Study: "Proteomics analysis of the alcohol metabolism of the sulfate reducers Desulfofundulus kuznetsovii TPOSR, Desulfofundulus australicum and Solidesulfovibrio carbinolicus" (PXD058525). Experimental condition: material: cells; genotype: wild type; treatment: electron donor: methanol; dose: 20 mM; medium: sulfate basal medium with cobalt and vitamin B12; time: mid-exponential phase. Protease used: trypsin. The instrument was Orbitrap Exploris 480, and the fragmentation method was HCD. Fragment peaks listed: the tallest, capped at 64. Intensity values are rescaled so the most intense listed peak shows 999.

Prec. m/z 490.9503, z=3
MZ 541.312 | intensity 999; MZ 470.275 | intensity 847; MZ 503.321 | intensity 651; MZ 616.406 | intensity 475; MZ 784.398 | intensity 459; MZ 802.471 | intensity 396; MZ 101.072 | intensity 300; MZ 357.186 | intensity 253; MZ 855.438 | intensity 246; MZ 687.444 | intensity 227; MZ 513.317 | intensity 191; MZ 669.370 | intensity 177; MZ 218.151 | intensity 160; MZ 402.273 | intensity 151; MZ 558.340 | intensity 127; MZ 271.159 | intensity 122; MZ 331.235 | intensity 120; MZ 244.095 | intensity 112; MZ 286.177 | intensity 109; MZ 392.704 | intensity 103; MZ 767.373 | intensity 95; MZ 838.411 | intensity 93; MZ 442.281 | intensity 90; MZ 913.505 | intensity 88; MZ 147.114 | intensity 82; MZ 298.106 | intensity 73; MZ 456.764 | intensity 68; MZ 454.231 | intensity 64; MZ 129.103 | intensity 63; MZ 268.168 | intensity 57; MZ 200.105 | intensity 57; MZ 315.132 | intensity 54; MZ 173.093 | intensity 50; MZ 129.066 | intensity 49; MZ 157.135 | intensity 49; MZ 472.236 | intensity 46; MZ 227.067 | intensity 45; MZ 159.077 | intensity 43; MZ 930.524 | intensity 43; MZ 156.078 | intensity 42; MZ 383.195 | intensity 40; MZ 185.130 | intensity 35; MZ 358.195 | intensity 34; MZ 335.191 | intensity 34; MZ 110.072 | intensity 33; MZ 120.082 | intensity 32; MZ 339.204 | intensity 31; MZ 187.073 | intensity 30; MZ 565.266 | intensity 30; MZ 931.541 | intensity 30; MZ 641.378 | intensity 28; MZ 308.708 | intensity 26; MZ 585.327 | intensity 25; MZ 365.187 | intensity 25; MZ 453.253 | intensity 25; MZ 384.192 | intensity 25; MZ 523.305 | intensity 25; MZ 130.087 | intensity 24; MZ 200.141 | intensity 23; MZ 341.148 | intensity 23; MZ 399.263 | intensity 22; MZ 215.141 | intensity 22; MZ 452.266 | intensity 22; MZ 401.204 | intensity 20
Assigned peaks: 101.07 [Q immonium], 129.10 [y1-H2O+], 130.09 [y1-NH3+], 147.11 [y1+], 157.14 [internal-LA-CO], 159.08 [internal-DA-CO], 173.09 [internal-TA], 185.13 [internal-LA], 187.07 [internal-DA], 200.11 [internal-AQ], 200.14 [y2-H2O+], 215.14 [internal-IT], 218.15 [y2+], 244.10 [internal-QD], 268.17 [internal-AIT-H2O], 271.16 [b5++], 286.18 [internal-AIT], 308.71 [y6++], 315.13 [internal-AQD], 331.24 [y3+], 335.19 [b6++], 357.19 [b3+], 384.19 [b7-NH3++], 392.70 [b7++], 399.26 [internal-ITAL], 401.20 [internal-DAIT], 402.27 [y4+], 442.28 [a4+], 452.27 [b4-H2O+], 453.25 [b4-NH3+], 456.76 [y9-H2O++], 470.28 [b4+], 503.32 [y5+], 513.32 [a5+], 523.31 [b5-H2O+], 541.31 [b5+], 616.41 [y6+], 641.38 [a6+], 669.37 [b6+], 687.44 [y7+], 767.37 [b7-NH3+], 784.40 [b7+], 802.47 [y8+], 838.41 [b8-NH3+], 855.44 [b8+], 913.51 [y9-NH3+], 930.52 [y9+]
Peptide call: RAELAQDAITALAK
Match probability: 0.99
PTMs: none
Chemical formula: C63H111N19O21
Precursor mass error: +6.0 ppm
Bonds covered: 11 of 13
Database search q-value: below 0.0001
Protein match: Heat resistance protein YfdX1 (C3Y92_06055, A0A4P6HIE6)
Position in protein: 63-76
Residues the ladder does not order: R1-E3